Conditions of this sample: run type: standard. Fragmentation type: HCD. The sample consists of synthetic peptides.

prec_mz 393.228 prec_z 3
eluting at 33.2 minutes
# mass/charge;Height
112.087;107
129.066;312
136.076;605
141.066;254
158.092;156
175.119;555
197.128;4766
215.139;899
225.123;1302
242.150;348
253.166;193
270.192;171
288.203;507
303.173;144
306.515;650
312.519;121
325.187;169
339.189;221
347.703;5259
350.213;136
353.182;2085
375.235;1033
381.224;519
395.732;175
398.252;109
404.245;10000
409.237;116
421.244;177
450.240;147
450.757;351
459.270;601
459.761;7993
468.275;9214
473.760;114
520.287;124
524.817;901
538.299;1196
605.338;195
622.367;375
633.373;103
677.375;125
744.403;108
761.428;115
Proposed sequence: ELQLRYSLR
P(correct): 99%
Competing matches: none found
Theoretical neutral mass: 1176.6615 Da
Explained intensity: 84%
Bonds covered: 8 of 8
Precursor neutral mass: 1176.662 Da
What each peak is:
immonium R-NH3	112.087
immonium Y	136.076
y1-NH3+	158.092
y1+	175.119
a2+	215.139
b2-H2O+	225.123
internal LQ	242.150
y2-H2O+	270.192
y2+	288.203
y7+++	312.519
y5-NH3++	339.189
y5++	347.703
y8+++	350.213
b3-H2O+	353.182
y3+	375.235
y6-NH3++	395.732
internal QLR	398.252
y6++	404.245
y7-H2O++	459.270
y7-NH3++	459.761
y7++	468.275
y4-H2O+	520.287
y8++	524.817
y4+	538.299
b5-H2O+	622.367
y5-NH3+	677.375